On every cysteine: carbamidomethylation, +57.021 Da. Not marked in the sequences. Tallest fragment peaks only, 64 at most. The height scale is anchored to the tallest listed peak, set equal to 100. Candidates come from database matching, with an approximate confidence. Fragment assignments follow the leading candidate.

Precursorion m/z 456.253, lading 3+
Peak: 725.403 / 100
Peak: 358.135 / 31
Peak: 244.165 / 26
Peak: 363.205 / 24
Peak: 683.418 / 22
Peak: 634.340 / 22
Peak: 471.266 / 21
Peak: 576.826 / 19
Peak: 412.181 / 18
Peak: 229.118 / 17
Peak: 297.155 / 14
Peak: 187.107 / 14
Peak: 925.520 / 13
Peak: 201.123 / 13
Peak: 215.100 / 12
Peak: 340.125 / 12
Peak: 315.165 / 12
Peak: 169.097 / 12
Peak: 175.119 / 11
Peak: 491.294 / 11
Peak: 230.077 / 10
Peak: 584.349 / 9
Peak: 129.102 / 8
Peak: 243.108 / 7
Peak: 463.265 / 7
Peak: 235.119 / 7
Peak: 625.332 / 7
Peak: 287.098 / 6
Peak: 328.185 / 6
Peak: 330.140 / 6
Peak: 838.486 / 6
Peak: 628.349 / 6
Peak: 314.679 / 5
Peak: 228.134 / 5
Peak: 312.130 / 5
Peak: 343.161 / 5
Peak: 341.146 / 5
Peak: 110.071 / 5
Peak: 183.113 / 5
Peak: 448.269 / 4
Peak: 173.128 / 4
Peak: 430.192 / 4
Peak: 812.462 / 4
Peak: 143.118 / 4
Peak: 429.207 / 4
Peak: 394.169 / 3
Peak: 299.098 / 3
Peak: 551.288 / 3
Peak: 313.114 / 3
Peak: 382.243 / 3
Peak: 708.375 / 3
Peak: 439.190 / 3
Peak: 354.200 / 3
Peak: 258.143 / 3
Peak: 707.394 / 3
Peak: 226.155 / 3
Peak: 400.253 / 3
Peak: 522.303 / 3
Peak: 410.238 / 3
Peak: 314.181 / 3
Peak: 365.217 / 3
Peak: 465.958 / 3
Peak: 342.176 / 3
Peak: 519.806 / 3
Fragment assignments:
175.119: y1
491.294: y4
628.349: y5
314.679: y5 2+
725.403: y6
363.205: y6 2+
838.486: y7
925.520: y8
463.265: y8 2+
519.806: y9 2+
576.826: y11 2+
634.340: y12 2+
215.100: b2
707.394: y6-H2O
708.375: y6-NH3
354.200: y6-H2O 2+
625.332: y12-H2O 2+
187.107: a2
173.128: internal LS-CO
183.113: internal LS-H2O
201.123: internal LS
228.134: internal GGL
230.077: internal DGG
235.119: internal PH
258.143: internal GLS
315.165: internal GGLS
343.161: internal DGGL
110.071: Imm-H
Proposed peptide: VDGGLSIPHSTKR (prob. 99%)
Elemental formula: C58H99N19O19
Monoisotopic mass: 1365.7365 Da
Bonds covered: 9 of 12
From protein: Large ribosomal subunit protein uL18 (RPL5, P46777)
Observed mass: 1365.737 Da

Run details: The sample originates from Homo sapiens. Fragmentation = HCD.